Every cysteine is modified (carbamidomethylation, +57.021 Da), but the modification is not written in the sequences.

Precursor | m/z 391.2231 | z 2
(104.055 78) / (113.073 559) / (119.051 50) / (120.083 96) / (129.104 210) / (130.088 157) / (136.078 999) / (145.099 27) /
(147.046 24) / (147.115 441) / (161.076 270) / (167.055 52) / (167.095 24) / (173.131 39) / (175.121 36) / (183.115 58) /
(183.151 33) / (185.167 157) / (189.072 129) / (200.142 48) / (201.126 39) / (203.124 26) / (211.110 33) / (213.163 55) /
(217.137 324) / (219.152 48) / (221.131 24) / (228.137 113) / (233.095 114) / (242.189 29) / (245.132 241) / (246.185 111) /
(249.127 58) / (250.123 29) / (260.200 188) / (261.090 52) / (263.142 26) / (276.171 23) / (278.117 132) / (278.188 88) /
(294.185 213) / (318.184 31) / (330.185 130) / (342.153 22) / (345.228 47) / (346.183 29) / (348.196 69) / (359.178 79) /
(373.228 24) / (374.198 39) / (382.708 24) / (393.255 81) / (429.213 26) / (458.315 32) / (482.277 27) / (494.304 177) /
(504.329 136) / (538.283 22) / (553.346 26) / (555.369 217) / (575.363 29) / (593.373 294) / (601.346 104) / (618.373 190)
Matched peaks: 147.115 (y1 +K) | 246.185 (y2 +V) | 393.255 (y3 +F) | 494.304 (y4 +T) | 593.373 (y5 +V) | 189.072 (b2 +GM) | 129.104 (y1-H2O) | 130.088 (y1-NH3) | 575.363 (y5-H2O) | 161.076 (a2) | 382.708 (precursor-NH3(2+)) | 330.185 (int(VTF-H2O)) | 348.196 (int(VTF)) | 104.055 (Imm-M) | 120.083 (Imm-F)
Putative peptide: GMVTFVK
Confidence: 99%
Formula: C36H60N8O9S
Calculated mass: 780.4204 Da
Error: +14.4 ppm
Intensity explained: 31%
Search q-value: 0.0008
Measured neutral mass: 780.432 Da

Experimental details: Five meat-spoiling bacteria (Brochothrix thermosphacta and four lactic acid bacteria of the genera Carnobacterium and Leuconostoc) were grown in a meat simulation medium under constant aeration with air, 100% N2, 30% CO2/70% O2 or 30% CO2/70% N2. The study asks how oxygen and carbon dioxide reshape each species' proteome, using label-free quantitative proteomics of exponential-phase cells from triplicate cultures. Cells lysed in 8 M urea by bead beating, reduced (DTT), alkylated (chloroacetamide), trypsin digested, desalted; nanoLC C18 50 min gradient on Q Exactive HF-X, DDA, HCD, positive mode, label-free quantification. Conditions of this sample: material: bacterial cells; medium: meat simulation medium; time: exponential growth phase. Digestion of the proteins employed trypsin. Instrument: Q Exactive HF-X; fragmentation: HCD.